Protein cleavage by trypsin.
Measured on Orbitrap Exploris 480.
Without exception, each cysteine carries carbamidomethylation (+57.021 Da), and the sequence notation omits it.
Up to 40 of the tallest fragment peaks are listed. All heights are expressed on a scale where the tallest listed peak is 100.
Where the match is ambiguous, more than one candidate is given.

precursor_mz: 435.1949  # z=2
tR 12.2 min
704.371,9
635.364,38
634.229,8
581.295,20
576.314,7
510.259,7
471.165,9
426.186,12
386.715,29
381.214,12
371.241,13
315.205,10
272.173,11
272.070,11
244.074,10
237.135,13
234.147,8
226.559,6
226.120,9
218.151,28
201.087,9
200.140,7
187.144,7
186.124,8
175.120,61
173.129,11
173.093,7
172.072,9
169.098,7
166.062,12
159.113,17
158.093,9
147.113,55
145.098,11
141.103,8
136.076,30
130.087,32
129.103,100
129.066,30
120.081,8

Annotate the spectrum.
  147.113 y1
  218.151 y2
  381.214 y3
  510.259 y4
  581.295 y5
  129.103 y1-H2O
  130.087 y1-NH3
  200.140 y2-H2O
  272.070 b2-NH3
  471.165 b4-H2O
  634.229 b5-H2O
  426.186 parent-H2O++
  136.076 immonium Y

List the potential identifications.
1. QCAEYAK [near certain]